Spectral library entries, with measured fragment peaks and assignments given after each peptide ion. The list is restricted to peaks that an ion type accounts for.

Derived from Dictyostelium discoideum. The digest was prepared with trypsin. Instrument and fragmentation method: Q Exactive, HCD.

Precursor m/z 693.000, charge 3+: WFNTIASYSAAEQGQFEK
147.113	147	y1
159.077	99	int(AS)
159.092	408	Imm-W
173.094	98	int(AE-CO)
186.089	172	int(QG)
201.087	122	int(AE)
258.145	159	y2-H2O
276.157	212	y2
306.162	175	a2
334.156	170	b2
423.225	601	y3
608.308	999	y5
719.339	474	y6-NH3
736.367	594	y6
803.381	223	b7-NH3
848.389	381	y7-NH3
865.407	450	y7
866.415	456	y7 iso1
936.459	771	y8
937.447	404	y17-NH3^2
1007.481	480	y9
1094.511	450	y10
Estimated probability: 0.99

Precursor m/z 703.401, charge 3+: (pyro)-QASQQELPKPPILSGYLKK
147.113	72	y1
155.082	42	a2
183.077	120	b2
183.150	47	int(LP-CO)
198.088	172	int(SQ-H2O)
211.145	41	int(LP)
216.099	313	int(SQ)
226.156	960	int(PK)
240.098	69	int(QE-H2O)
258.108	222	int(QE)
269.124	130	int(ASQ-H2O)
270.109	174	b3
275.210	150	y2
287.135	185	int(ASQ)
308.124	38	int(SGY)
308.198	125	int(PPI)
339.239	72	int(LPK)
371.192	56	int(QEL)
380.157	223	b4-H2O
398.169	198	b4
415.195	68	int(ASQQ)
421.209	43	int(LSGY)
508.217	37	b5-H2O
509.207	48	b5-NH3
509.817	46	y9^2
510.320	56	y9^2 iso1
526.227	283	b5
558.348	999	y10^2
565.335	45	int(PPILSG)
608.372	128	y5
622.400	55	y11^2
638.248	53	b6-NH3
655.269	434	b6
670.918	192	y12^2
695.410	304	y6
727.458	151	y13^2
783.470	45	y14-NH3^2
791.981	161	y14^2
808.497	348	y7
847.509	208	y15-NH3^2
856.022	126	y15^2
1018.632	268	y9
1019.631	274	y9 iso1
1115.689	978	y10
1340.825	116	y12
Estimated probability: 0.99

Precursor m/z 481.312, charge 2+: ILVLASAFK
72.082	109	Imm-V
84.082	19	Imm-K-NH3
86.097	999	Imm-L/I
120.081	64	Imm-F
129.103	90	y1-H2O
130.087	15	y1-NH3
147.114	40	y1
185.129	23	int(LA)
185.165	68	int(LV-CO)
199.181	375	a2
213.160	55	int(LV)
227.176	195	b2
294.182	89	y2
326.244	18	b3
343.197	15	int(LASA)
365.222	15	y3
452.251	45	y4
523.292	91	y5
636.373	114	y6
735.442	130	y7
848.522	29	y8
Estimated probability: 0.99

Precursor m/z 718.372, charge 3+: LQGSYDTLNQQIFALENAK
186.089	64	int(QG)
214.156	62	a2
218.153	75	y2
219.113	87	int(FA)
225.123	88	b2-NH3
226.083	103	int(EN-H2O)
242.151	286	b2
243.111	154	int(NQ)
244.094	74	int(EN)
299.171	82	b3
315.168	95	y3-NH3
332.195	384	y3
357.181	92	int(LEN)
443.231	279	y4-H2O
461.239	273	y4
574.326	446	y5
645.358	587	y6
747.334	124	b7-H2O
765.347	151	b7
792.431	999	y7
794.419	105	y14-NH3^2
905.519	508	y8
1120.525	137	b10
Estimated probability: 0.99

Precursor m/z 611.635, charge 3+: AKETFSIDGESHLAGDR
173.129	245	int(SI-CO)
175.120	505	y1
183.114	96	b2-NH3
200.140	486	b2
201.124	313	int(SI)
207.113	65	int(FS-CO)
213.088	213	int(ET-H2O)
221.129	375	int(TF-CO)
225.100	73	int(SH)
231.098	80	int(ET)
235.108	91	int(FS)
249.124	199	int(TF)
286.141	183	int(IDG)
311.172	95	b3-H2O
318.145	89	int(TFS-H2O)
329.183	245	b3
334.678	78	y6^2
336.156	71	int(TFS)
338.182	84	int(SHL)
347.168	276	y3
418.206	731	y4
471.226	317	y9^2
528.739	284	y10^2
531.290	618	y5
585.277	72	y11^2
587.956	88	y16^3
628.795	388	y12^2
668.351	328	y6
702.332	267	y13^2
752.856	230	y14^2
755.380	565	y7
808.374	76	y15-H2O^2
817.380	84	y15^2
941.445	807	y9
1056.472	999	y10
1169.557	209	y11
1256.594	412	y12
Estimated probability: 0.99